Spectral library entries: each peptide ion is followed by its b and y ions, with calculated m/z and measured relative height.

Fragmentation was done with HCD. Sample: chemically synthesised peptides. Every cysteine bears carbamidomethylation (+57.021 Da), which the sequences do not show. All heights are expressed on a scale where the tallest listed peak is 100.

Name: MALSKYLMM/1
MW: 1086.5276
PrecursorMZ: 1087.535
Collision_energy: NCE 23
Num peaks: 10
316.169 4 b3
403.201 10 b4
531.296 17 b5
685.341 6 y5
694.359 46 b6
772.373 10 y6
807.443 89 b7
885.457 5 y7
938.484 100 b8
956.494 4 y8

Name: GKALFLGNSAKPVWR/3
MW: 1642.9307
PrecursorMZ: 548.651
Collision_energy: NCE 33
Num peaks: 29
175.119 11 y1
186.124 44 b2
257.161 19 b3
279.163 6 y4^2+
343.211 2 y5^2+
361.198 7 y2
370.245 7 b4
422.245 4 y7^2+
460.267 4 y3
479.267 8 y8^2+
507.778 38 y9^2+
517.313 5 b5
557.319 100 y4
564.320 46 y10^2+
630.397 3 b6
637.854 66 y11^2+
685.414 22 y5
687.419 1 b7
694.396 35 y12^2+
729.914 51 y13^2+
756.452 15 y6
801.462 1 b8
843.484 16 y7
888.494 2 b9
957.526 10 y8
959.531 4 b10
1014.548 43 y9
1127.632 14 y10
1274.700 4 y11

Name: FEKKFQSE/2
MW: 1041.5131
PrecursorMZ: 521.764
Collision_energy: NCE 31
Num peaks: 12
148.060 19 y1
235.092 48 y2
277.118 48 b2
363.151 5 y3
383.708 33 y6^2+
448.237 35 b7^2+
533.308 8 b4
638.314 34 y5
680.377 7 b5
766.409 100 y6
808.435 20 b6
895.452 31 y7

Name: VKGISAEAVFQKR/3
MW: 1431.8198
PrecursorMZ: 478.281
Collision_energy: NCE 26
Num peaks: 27
175.119 5 y1
228.171 15 b2
285.192 1 b3
289.674 9 y4^2+
303.214 3 y2
339.208 6 y5^2+
343.198 2 b7^2+
374.727 9 y6^2+
378.716 2 b8^2+
398.276 1 b4
431.272 7 y3
439.248 4 y7^2+
474.767 6 y8^2+
518.283 24 y9^2+
556.345 1 b6
574.825 4 y10^2+
578.341 20 y4
603.336 100 y11^2+
667.383 15 y12^2+
677.409 6 y5
685.388 3 b7
748.446 6 y6
756.425 6 b8
855.493 1 b9
877.489 3 y7
948.526 1 y8
1035.558 3 y9

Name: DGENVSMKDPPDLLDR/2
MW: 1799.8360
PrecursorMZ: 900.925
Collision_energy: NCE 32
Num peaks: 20
175.119 10 y1
290.146 2 y2
302.098 5 b3
416.141 11 b4
515.210 7 b5
516.314 13 y4
602.242 3 b6
631.341 4 y5
643.824 2 y11^2+
728.394 3 y6
750.380 2 y13^2+
825.446 100 y7
843.412 5 y15^2+
861.377 2 b8
940.473 7 y8
976.404 18 b9
1068.568 4 y9
1199.609 4 y10
1286.641 9 y11
1385.709 1 y12

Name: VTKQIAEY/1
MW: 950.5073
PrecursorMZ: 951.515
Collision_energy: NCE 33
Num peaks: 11
201.123 5 b2
311.124 2 y2
329.218 24 b3
382.161 3 y3
457.277 100 b4
570.361 43 b5
623.304 5 y5
641.398 22 b6
751.398 13 y6
770.441 21 b7
852.446 3 y7

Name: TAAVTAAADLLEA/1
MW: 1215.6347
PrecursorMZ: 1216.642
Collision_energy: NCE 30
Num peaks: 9
173.092 14 b2
244.129 45 b3
343.198 61 b4
444.245 25 b5
515.282 65 b6
586.320 73 b7
657.357 31 b8
772.384 100 b9
885.468 33 b10

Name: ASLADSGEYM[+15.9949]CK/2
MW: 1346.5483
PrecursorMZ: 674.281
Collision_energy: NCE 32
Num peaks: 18
147.113 6 y1
159.076 29 b2
272.160 68 b3
307.143 48 y2
343.198 18 b4
445.673 5 y7^2+
454.179 39 y3
458.225 6 b5
538.705 2 y9^2+
545.257 3 b6
595.247 3 y10^2+
617.242 45 y4
746.285 14 y5
803.306 52 y6
890.338 77 y7
1005.365 100 y8
1076.402 80 y9
1189.486 8 y10

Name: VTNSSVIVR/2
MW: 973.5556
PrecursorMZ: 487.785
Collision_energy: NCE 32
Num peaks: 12
175.119 11 y1
201.123 26 b2
274.187 6 y2
315.166 2 b3
387.271 16 y3
402.198 1 b4
438.251 1 y8^2+
486.340 18 y4
573.372 30 y5
660.404 44 y6
774.447 100 y7
875.495 33 y8